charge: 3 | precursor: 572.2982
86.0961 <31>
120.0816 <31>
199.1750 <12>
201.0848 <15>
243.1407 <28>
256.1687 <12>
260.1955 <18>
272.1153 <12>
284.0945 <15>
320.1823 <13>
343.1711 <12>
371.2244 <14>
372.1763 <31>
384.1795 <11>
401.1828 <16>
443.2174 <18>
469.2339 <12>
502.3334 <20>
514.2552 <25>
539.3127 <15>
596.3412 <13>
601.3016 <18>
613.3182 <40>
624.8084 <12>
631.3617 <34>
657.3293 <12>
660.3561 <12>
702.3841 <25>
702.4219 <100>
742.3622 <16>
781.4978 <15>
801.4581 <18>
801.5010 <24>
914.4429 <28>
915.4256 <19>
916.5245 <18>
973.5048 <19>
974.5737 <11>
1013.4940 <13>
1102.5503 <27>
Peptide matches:
- AALEEVEGDVAELELK: 99%
Modified residues: none
Formula: C74H123N17O29
Cleavages seen: 9 of 15
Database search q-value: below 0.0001
From protein: Arf-GAP with coiled-coil, ANK repeat and PH domain-containing protein 2 (ACAP2, Q15057)
Position in protein: 19-34
Measured neutral mass: 1713.873 Da
Residues whose order the peaks leave open: A1-L3, G8-D9, L13-E14, L15-K16
Fragment matches:
86.0961 immonium L/I
256.1687 b3
260.1955 y2
371.2244 y3-H2O
372.1763 int. LEE
502.3334 y4
514.2552 b5
613.3182 b6
631.3617 y5
657.3293 y12-NH3^2+
742.3622 b7
801.4581 y7
973.5048 y9
1013.4940 b10
1102.5503 y10

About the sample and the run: The analysed material came from Homo sapiens. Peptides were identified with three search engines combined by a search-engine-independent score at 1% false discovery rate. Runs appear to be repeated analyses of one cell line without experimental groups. The sample: strain: TIG-120; material: dermal fibroblast cells. Protease: trypsin. Acquired on TripleTOF 5600.